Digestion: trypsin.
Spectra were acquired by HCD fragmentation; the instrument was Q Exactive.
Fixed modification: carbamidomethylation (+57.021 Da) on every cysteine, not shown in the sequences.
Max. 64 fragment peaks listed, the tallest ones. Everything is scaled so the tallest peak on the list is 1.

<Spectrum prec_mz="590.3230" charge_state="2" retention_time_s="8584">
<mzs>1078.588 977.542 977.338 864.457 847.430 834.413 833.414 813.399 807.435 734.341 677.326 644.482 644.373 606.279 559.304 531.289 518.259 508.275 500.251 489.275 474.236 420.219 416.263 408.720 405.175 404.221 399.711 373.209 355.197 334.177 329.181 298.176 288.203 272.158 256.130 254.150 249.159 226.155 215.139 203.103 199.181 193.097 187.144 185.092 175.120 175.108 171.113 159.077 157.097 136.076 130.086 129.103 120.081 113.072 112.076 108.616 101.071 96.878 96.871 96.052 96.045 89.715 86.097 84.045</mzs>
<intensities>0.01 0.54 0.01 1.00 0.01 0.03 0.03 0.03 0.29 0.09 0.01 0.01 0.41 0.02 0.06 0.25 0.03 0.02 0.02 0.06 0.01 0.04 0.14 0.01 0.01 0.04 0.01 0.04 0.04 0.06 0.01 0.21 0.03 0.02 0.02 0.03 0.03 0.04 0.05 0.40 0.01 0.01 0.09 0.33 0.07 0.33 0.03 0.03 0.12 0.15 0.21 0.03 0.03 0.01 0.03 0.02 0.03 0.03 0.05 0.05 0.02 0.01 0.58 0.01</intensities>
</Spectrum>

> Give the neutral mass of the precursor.
That works out to 1178.631 Da: (m/z − 1.00728) × 2.

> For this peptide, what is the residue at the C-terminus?
Arginine (R).

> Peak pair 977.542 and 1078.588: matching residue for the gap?
Subtraction gives 101.046, which matches the residue mass of threonine (T) (101.048).

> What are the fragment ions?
[(84.045, "Imm-Q-NH3"), (86.097, "Imm-L/I"), (101.071, "Imm-Q"), (136.076, "Imm-Y"), (171.113, "int(LG)"), (175.108, "a2"), (175.120, "y1"), (185.092, "b2-H2O"), (187.144, "int(TL-CO)"), (203.103, "b2"), (215.139, "int(TL)"), (254.150, "int(TLG-H2O)"), (272.158, "int(TLG)"), (288.203, "y2"), (298.176, "b3-H2O"), (334.177, "int(LGY)"), (355.197, "b4-H2O"), (373.209, "b4"), (404.221, "y6++"), (416.263, "y3"), (489.275, "y8++"), (518.259, "b5-H2O"), (531.289, "y4"), (644.373, "y5"), (807.435, "y6"), (847.430, "y7-NH3"), (864.457, "y7"), (977.542, "y8"), (1078.588, "y9")]

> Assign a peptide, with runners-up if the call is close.
1) TTLGYIDQLR	firm

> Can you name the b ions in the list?
b2 and b4.

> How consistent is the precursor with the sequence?
With a calculated m/z of 590.3220, the error comes to +1.6 ppm.

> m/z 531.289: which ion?
m/z 531.289 is labelled y4, which refers to the last 4 residues (DQLR), charge 1+.